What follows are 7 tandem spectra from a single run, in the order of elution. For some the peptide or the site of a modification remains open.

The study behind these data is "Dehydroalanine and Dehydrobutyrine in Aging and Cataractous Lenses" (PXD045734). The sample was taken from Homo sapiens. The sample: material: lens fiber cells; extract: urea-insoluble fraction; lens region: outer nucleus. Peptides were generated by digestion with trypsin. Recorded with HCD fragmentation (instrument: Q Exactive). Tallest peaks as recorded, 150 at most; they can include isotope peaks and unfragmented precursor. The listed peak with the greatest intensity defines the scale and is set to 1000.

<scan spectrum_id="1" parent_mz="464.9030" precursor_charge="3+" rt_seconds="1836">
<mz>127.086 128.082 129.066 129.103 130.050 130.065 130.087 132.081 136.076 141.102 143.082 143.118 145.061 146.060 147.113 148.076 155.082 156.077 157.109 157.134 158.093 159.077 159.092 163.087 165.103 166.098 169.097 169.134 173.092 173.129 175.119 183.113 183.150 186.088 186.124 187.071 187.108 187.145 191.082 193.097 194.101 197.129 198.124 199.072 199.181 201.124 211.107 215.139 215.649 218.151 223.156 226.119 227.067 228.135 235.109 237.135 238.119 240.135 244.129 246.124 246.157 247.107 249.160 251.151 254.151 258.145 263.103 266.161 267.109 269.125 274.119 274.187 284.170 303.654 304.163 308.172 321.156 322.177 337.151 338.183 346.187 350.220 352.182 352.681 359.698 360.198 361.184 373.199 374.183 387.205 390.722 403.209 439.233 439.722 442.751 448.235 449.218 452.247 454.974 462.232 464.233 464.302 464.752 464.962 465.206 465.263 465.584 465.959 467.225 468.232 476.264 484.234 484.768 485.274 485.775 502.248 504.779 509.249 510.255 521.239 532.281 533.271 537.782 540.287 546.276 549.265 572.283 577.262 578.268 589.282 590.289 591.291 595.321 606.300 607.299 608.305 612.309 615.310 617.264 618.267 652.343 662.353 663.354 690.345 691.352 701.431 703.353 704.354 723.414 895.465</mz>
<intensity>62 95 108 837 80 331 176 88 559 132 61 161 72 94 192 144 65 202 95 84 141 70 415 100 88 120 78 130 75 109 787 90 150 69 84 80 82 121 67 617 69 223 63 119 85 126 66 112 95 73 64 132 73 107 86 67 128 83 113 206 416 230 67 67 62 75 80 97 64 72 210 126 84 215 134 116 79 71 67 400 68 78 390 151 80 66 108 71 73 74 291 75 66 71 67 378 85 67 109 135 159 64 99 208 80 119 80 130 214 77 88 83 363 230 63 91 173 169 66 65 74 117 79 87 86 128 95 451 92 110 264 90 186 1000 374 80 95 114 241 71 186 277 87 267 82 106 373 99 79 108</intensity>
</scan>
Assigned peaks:
y1	175.119
y4	577.262
W immonium	159.092
b5++	352.182
b5	703.353
y5	690.345
y7++	467.225
b5++ isotope	352.681
y1-NH3	158.093
b2	304.163
a1	163.087
b5 isotope	704.354
b4-NH3	572.283
y1-H2O	157.109
y4 isotope	578.268
y5 isotope	691.352
Suggested sequence: W[Trp->Kynurenin]IRENISEWR
ID confidence: 80%
Competing matches: nothing close

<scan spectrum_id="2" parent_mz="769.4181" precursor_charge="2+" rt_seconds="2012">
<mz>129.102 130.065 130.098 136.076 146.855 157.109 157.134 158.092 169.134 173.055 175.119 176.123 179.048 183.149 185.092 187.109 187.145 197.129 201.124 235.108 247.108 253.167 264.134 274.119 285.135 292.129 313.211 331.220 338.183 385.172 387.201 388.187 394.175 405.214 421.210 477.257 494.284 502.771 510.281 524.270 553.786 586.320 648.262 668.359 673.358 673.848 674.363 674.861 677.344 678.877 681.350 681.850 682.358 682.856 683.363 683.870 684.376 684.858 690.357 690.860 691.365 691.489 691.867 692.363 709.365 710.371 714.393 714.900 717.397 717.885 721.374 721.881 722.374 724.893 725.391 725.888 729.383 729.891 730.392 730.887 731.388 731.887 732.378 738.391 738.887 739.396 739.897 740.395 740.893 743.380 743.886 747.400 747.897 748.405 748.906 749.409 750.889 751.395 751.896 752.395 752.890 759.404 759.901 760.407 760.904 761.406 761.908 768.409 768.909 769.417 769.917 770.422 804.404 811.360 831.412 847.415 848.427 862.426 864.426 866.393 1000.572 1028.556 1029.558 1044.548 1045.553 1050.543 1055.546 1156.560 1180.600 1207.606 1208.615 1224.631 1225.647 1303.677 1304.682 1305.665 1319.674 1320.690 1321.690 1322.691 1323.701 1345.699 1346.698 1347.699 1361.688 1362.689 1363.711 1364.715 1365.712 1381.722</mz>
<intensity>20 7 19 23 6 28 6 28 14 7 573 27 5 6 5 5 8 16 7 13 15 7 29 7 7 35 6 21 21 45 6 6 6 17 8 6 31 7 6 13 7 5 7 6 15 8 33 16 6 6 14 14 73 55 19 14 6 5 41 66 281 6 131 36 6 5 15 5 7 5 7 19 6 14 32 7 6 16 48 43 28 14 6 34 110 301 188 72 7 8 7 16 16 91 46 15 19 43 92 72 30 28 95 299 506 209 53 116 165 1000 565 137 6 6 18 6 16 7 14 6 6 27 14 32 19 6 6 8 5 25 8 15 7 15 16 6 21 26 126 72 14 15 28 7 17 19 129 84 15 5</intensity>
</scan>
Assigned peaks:
precursor++	769.417
y1	175.119
precursor++ isotope	769.917
precursor-NH3++	760.904
precursor-H2O++	760.407
precursor-NH3++ isotope	761.406
precursor++ 2nd isotope	770.422
b10	1363.711
b10 isotope	1364.715
b10++	682.358
b10++ isotope	682.856
precursor-NH3++ 2nd isotope	761.908
b2	292.129
b8	1044.548
y3	494.284
a2	264.134
y1-H2O	157.109
y1-NH3	158.092
y1 isotope	176.123
b9	1207.606
Y immonium	136.076
y2	331.220
b10++ 2nd isotope	683.363
b8 isotope	1045.553
b3	405.214
b10 2nd isotope	1365.712
b10-H2O	1345.699
b10-H2O++	673.358
b10++ 3rd isotope	683.870
y6	864.426
b10-NH3++	673.848
b9 isotope	1208.615
b2-H2O	274.119
b3-NH3	388.187
y2-H2O	313.211
b3-H2O	387.201
y3-NH3	477.257
y6-NH3	847.415
Suggested sequence: QYLLRP[Oxidation]QEYRR
ID confidence: 40%
Competing matches: nothing close

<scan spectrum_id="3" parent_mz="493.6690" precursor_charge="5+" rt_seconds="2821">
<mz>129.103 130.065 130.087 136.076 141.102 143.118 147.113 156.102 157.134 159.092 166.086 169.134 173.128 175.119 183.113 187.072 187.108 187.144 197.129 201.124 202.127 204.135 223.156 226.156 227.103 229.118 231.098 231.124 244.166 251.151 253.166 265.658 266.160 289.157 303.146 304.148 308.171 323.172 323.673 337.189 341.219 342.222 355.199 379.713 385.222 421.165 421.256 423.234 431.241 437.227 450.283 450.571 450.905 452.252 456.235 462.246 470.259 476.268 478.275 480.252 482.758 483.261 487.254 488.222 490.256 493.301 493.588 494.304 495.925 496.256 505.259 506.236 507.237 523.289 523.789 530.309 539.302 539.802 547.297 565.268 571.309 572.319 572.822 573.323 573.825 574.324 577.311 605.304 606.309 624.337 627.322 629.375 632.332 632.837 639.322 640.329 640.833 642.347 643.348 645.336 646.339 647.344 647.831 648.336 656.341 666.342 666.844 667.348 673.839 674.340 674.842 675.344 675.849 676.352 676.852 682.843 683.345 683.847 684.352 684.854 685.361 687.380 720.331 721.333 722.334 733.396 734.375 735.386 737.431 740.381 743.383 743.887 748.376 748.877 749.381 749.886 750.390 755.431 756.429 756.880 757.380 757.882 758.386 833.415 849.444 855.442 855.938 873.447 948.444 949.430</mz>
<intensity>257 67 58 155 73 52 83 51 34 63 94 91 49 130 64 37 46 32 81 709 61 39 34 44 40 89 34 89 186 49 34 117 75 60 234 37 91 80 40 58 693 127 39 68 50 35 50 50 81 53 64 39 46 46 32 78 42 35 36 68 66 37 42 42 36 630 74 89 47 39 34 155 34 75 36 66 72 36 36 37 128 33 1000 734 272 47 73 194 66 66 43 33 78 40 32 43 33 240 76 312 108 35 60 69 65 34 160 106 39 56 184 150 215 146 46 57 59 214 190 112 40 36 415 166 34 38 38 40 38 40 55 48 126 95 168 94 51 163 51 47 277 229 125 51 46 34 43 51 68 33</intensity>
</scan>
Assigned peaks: none
Suggested sequence: none found

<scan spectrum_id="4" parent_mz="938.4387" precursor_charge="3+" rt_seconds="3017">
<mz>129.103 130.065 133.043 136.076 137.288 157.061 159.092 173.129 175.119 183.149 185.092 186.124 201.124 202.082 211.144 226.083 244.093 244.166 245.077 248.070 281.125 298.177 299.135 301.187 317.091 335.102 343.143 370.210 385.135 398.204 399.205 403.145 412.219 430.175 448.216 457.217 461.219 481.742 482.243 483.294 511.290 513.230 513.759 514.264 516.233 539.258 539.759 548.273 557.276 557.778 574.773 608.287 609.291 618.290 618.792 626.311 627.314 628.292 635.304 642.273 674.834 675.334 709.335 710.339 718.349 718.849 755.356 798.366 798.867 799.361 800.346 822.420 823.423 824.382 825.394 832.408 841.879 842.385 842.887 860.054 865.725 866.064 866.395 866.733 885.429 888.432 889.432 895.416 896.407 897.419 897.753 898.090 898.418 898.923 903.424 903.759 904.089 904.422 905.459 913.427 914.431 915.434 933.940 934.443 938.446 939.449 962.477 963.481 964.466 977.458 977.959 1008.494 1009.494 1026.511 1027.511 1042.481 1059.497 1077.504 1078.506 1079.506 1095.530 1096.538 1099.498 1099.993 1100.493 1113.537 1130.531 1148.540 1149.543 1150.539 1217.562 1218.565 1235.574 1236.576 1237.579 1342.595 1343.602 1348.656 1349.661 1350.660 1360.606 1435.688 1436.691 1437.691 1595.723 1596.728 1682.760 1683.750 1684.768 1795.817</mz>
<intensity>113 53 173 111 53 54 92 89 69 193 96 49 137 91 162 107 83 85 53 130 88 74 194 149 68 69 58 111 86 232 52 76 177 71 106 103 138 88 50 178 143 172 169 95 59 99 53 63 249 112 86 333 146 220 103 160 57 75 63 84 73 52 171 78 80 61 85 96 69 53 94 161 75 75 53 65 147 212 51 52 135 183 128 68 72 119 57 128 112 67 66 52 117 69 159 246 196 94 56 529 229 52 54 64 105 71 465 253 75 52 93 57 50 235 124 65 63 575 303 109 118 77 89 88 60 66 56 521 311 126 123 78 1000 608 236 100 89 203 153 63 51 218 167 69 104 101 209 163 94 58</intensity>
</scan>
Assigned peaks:
y20++	1077.504
y26+++	895.416
b2-H2O	226.083
y26++	1342.595
b2	244.093
y1	175.119
Suggested sequence: QDDATGAGQDSENEVSLVSGHQRGQAR as its M+1 isotope
ID confidence: 35%
Competing matches: nothing close

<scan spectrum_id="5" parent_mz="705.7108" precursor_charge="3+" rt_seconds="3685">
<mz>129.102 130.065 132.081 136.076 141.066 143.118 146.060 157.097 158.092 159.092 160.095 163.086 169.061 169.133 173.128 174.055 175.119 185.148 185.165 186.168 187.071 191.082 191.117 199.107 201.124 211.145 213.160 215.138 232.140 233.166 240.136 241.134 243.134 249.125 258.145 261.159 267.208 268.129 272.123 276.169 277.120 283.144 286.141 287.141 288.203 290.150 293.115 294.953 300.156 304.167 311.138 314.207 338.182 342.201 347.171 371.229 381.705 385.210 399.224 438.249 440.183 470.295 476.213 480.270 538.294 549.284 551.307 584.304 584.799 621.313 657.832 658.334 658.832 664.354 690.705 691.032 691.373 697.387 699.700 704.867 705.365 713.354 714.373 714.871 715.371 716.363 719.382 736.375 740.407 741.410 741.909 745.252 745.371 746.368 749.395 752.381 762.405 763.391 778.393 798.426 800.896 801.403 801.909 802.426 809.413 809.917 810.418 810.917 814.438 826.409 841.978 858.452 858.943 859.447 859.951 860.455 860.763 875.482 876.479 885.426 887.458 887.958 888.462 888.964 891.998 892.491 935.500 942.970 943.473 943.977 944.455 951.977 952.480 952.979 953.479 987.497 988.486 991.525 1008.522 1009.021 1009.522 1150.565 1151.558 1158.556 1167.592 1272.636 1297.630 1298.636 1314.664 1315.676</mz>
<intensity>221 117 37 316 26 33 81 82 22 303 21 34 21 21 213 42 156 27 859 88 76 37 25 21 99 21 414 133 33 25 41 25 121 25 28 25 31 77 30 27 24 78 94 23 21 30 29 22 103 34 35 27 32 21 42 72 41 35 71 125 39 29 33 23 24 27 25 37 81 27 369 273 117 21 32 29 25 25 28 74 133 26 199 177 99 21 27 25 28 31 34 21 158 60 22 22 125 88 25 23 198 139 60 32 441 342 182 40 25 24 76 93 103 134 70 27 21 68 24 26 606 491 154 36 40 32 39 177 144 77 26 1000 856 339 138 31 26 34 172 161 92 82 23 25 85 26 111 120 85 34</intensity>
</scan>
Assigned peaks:
y15++	951.977
a2	185.165
y15++ isotope	952.480
y14++	887.458
y14++ isotope	887.958
y12++	809.413
b2	213.160
y10++	657.832
y12++ isotope	809.917
y15++ 2nd isotope	952.979
Y immonium	136.076
W immonium	159.092
y10++ isotope	658.334
int GV-CO	129.102
y11++	714.373
y12-NH3++	800.896
y12++ 2nd isotope	810.418
y11++ isotope	714.871
y15-H2O++	942.970
y16++	1008.522
y16++ isotope	1009.021
y6-NH3	745.371
y1	175.119
y14++ 2nd isotope	888.462
y15-H2O++ isotope	943.473
y12-NH3++ isotope	801.403
y15++ 3rd isotope	953.479
y13++ isotope	859.447
int LE-CO	215.138
y6	762.405
y7++	438.249
int LE	243.134
y10-NH3 isotope	1298.636
y10++ 2nd isotope	658.832
y10-NH3	1297.630
y13++	858.943
int LEG	300.156
y11++ 2nd isotope	715.371
int EGV	286.141
y7-NH3	858.452
y16++ 2nd isotope	1009.522
a2 isotope	186.168
y10	1314.664
y9	1167.592
int GV	157.097
y9-NH3	1150.565
int FY-CO	283.144
y15-H2O++ 2nd isotope	943.977
int EGV-H2O	268.129
int EG	187.071
a4	371.229
b4	399.224
y13++ 2nd isotope	859.951
y7	875.482
y6-NH3 isotope	746.368
y12-NH3++ 2nd isotope	801.909
int GVW[Trp->Kynurenin]	347.171
y6++	381.705
y12++ 3rd isotope	810.917
int FYE	440.183
y9++	584.304
y14++ 3rd isotope	888.964
int FY	311.138
int W[Trp->Kynurenin]I	304.167
y10 isotope	1315.676
y2	232.140
int EGVW[Trp->Kynurenin]	476.213
y8-NH3	987.497
int VW[Trp->Kynurenin]	290.150
int YE	293.115
precursor-H2O+++	699.700
int W[Trp->Kynurenin]I-CO	276.169
a3	314.207
y13++ 3rd isotope	860.455
y4	551.307
int IF-CO	233.166
int IF	261.159
y7 isotope	876.479
y9-NH3 isotope	1151.558
y1-NH3	158.092
W immonium isotope	160.095
int EG-H2O	169.061
b3	342.201
int LP	211.145
Suggested sequence: VLEGVW[Trp->Kynurenin]IFYELPNYRGR
ID confidence: 90%
Competing matches: nothing close
Elemental formula: C100H147N25O26 | Share of listed intensity explained: 83% | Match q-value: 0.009

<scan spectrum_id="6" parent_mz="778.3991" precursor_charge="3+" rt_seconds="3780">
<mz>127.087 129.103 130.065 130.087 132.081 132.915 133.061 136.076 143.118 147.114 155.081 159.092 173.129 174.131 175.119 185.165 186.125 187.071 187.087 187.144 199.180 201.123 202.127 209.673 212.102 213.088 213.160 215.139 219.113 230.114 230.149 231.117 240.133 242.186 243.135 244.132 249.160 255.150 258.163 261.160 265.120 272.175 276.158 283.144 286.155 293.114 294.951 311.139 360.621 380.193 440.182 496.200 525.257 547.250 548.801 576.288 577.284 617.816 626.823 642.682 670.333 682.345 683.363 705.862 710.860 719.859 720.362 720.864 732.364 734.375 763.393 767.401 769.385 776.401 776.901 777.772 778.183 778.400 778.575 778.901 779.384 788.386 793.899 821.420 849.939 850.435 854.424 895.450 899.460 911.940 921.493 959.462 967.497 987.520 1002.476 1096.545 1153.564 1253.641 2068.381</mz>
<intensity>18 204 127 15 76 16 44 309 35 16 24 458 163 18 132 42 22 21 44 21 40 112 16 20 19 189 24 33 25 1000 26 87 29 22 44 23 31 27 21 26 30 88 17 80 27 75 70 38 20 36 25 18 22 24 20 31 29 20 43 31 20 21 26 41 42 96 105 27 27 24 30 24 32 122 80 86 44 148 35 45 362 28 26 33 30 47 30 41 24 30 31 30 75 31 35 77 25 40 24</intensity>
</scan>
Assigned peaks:
y2	230.114
W immonium	159.092
Y immonium	136.076
y2-NH3	213.088
b13++	776.401
b12++ isotope	720.362
b12++	719.859
y2 isotope	231.117
int FY-CO	283.144
b13++ isotope	776.901
b9	1096.545
int YE	293.114
b8	967.497
b14++ isotope	850.435
b2	243.135
y1	133.061
b11++	626.823
int VL-CO	185.165
b12-H2O++	710.860
y7	895.450
int FY	311.139
b3	380.193
a2	215.139
b14++	849.939
b7	854.424
int YE-CO	265.120
b10++	577.284
int VW	286.155
b12++ 2nd isotope	720.864
int IF	261.160
int FYE	440.182
b10	1153.564
int VL	213.160
b13-H2O++	767.401
int EG	187.071
b11-H2O++	617.816
y2-H2O	212.102
Suggested sequence: EIHSC[Carbamidomethyl]KVLEGVWIFYELPN
ID confidence: 99%
Competing matches: nothing close
Elemental formula: C109H161N25O30S | Share of listed intensity explained: 55% | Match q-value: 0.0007

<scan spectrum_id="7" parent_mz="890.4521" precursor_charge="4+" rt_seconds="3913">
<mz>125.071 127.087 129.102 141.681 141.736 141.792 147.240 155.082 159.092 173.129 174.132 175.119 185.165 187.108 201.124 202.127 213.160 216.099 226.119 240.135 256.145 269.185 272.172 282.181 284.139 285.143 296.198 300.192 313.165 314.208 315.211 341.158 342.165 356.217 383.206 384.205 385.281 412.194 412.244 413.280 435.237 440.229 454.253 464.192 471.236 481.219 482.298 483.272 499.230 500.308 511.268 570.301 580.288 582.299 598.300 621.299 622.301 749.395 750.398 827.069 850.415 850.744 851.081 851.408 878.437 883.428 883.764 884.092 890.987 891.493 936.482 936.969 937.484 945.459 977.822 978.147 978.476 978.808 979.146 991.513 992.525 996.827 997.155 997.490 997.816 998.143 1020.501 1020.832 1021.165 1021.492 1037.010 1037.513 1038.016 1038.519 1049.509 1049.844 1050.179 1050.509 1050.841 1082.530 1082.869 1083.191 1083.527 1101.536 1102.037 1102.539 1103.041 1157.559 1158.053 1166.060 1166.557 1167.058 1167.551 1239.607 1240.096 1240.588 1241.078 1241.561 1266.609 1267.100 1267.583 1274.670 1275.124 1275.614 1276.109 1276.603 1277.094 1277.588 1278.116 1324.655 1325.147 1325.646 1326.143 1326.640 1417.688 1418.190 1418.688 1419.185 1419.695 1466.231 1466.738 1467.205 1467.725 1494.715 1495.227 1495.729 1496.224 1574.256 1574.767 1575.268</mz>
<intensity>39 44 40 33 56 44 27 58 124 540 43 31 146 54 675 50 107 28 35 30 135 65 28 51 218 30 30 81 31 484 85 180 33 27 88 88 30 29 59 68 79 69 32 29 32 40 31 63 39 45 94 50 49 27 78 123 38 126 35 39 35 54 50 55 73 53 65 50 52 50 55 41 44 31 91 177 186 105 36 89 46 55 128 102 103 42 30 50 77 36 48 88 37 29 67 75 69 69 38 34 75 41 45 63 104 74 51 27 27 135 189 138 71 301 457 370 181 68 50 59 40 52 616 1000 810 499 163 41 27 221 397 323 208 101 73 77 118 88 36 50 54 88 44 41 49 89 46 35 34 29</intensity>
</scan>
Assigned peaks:
y21++ isotope	1275.614
y21++ 2nd isotope	1276.109
b2	201.124
y21++	1275.124
a2	173.129
y21++ 3rd isotope	1276.603
b3	314.208
y22++ isotope	1325.147
y22++ 2nd isotope	1325.646
y20++	1239.607
y22++	1324.655
int PW	284.139
y22++ 3rd isotope	1326.143
y19++ isotope	1166.557
int IV-CO	185.165
y19++ 2nd isotope	1167.058
y19++	1166.060
int PW-CO	256.145
y25+++ isotope	997.155
y6	749.395
W immonium	159.092
y5	621.299
y23++ 2nd isotope	1418.688
int IV	213.160
y18++ isotope	1102.037
y25+++ 2nd isotope	997.490
y24+++	977.822
y8	991.513
y25++ 2nd isotope	1495.729
y23++ 3rd isotope	1419.185
int PWV	383.206
y17++	1037.513
b3 isotope	315.211
int IVS	300.192
y3	435.237
y26+++ 2nd isotope	1021.165
y23++ isotope	1418.190
y28+++ isotope	1082.869
y27+++ isotope	1049.844
y18++ 2nd isotope	1102.539
y23++	1417.688
y7	878.437
y19++ 3rd isotope	1167.551
int GPWV	440.229
y27+++ 3rd isotope	1050.509
y27+++ 2nd isotope	1050.179
b4	413.280
y27+++	1049.509
y22+++ isotope	883.764
y18++	1101.536
y21-NH3++ isotope	1267.100
int GP	155.082
y15++	936.482
y25+++	996.827
y21+++ 3rd isotope	851.408
int VS	187.108
y24++ isotope	1466.738
y21+++ isotope	850.744
y22+++	883.428
y18++ 3rd isotope	1103.041
int IVS-H2O	282.181
b2 isotope	202.127
y24++	1466.231
y21-NH3++	1266.609
y26+++ isotope	1020.832
y21+++ 2nd isotope	851.081
y22+++ 2nd isotope	884.092
y25++ isotope	1495.227
y8 isotope	992.525
y25++ 3rd isotope	1496.224
b5	500.308
int GP-CO	127.087
a2 isotope	174.132
y25++	1494.715
y5 isotope	622.301
y17++ isotope	1038.016
y26+++ 3rd isotope	1021.492
y6 isotope	750.398
y21+++	850.415
int AGP	226.119
y28+++	1082.530
y1	175.119
y23+++	945.459
b5-H2O	482.298
int PW isotope	285.143
a4	385.281
y26+++	1020.501
b3-H2O	296.198
y17++ 2nd isotope	1038.519
y2	272.172
int QS	216.099
y19-NH3++ isotope	1158.053
y19-NH3++	1157.559
int ILE	356.217
Suggested sequence: SIIVSAGPWVAFEQSN[Deamidated]FRGEMFILEKGEYPR
ID confidence: 70%
Competing matches: SIIVSAGPWVAFEQ[Deamidated]SNFRGEMFILEKGEYPR - 20%
The doubt is over which residue is modified.